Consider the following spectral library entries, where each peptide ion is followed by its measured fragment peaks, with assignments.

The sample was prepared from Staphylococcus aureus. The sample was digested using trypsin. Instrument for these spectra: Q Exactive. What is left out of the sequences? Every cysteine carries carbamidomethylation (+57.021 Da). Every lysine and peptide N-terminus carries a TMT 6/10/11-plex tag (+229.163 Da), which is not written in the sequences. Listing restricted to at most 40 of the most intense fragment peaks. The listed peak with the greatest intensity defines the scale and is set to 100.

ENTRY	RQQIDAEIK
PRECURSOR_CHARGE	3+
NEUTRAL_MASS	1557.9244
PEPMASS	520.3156
101.071  6% imm Q
102.055  6% imm E
110.072  30%
136.076  7%
190.098  6%
230.170  47% whole tag
243.671  5%
248.181  20%
345.197  8%
362.224  8%
376.276  64% y1
475.345  5%
488.792  7%
489.360  39% y2
490.585  10%
497.304  11% b2-NH3
514.333  16% b2
614.394  10% a3
618.403  17% y3
642.389  15% b3
689.440  45% y4
693.425  5%
727.478  19% a4
755.474  5% b4
798.516  11%
804.467  20% y5
853.473  14% b5-NH3
870.500  100% b5
924.509  5% b6-NH3
941.537  11% b6
973.609  8%
1042.585  15% a7
1053.552  5% b7-NH3
1070.580  43% b7
1155.670  5% a8
1183.662  9% b8
1249.716  22%
1400.805  16%
1439.730  17%
1541.915  5%
Reliability: 99%

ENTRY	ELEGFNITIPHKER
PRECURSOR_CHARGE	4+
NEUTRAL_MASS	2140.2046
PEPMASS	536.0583
102.055  8% imm E
110.072  8% imm H
120.081  85% imm F
175.119  13% y1
177.102  7%
187.144  13% internal IT-CO
200.139  8% internal NI-CO
215.139  3% internal IT
228.134  4% internal NI
230.170  9% whole tag
262.118  4% internal FN
311.171  4%
359.213  18% b1
444.302  5% a2
472.297  22% b2
573.344  4% a3
601.339  26% b3
640.350  7% b4-H2O
657.357  5%
658.361  60% b4
661.425  6% y3
721.423  3% internal PHKE
777.434  12% a5
781.451  3% y4-NH3
798.478  9% y4
805.430  19% b5
835.499  5%
878.505  12% y5-NH3
891.477  3% a6
895.531  100% y5
919.472  23% b6
1008.615  20% y6
1109.663  54% y7
1187.740  6%
1222.746  17% y8
1232.731  3%
1336.789  13% y9
1347.757  4%
1425.847  4%
1876.779  5%
Reliability: 99%

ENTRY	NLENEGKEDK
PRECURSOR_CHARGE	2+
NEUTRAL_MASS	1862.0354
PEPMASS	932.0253
155.126  8%
173.150  10%
175.156  4%
188.160  5%
230.170  87% whole tag
316.218  7% a1
344.213  41% b1
376.275  93% y1
429.302  14% a2
457.297  20% b2
491.302  16% y2
558.344  7% a3
586.339  29% b3
620.345  10% y3
659.356  5% internal GKED
700.382  16% b4
801.430  9% a5
829.424  23% b5
886.447  4% b6
977.602  5% y4
1034.624  44% y5
1163.667  14% y6
1243.705  9% b7
1260.683  5% y7-NH3
1277.709  34% y7
1329.649  4%
1332.657  6%
1372.747  18% b8
1388.740  5% y8-H2O
1406.751  19% y8
1470.748  8% b9-NH3
1487.773  100% b9
1505.784  28%
1519.836  24% y9
1633.879  25%
1687.894  17%
1690.901  15%
1704.916  55%
1707.927  56%
1845.031  32%
Reliability: 99%

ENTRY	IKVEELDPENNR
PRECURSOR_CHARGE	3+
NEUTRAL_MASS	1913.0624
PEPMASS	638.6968
110.071  6%
136.075  6%
158.092  3% y1-NH3
175.119  11% y1
182.081  3%
212.103  9%
247.108  3%
248.180  9%
293.113  6%
315.259  4% a1
343.254  5% b1
376.276  6%
386.178  3% y3-NH3
403.204  8% y3
444.245  3%
459.333  25%
571.339  10%
612.272  8% y5-NH3
614.382  4%
629.299  100% y5
672.516  3% a2
700.511  7% b2
771.585  4% a3
799.581  4% b3
853.471  15%
900.627  4% a4
928.622  11% b4
943.529  4%
986.452  3% y8
1029.670  7% a5
1057.665  17% b5
1127.650  7%
1170.749  6% b6
1213.791  3%
1275.768  19%
1283.745  21%
1285.775  74% b7
1511.870  3% b9
1571.819  3% y11
1755.941  6%
Reliability: 99%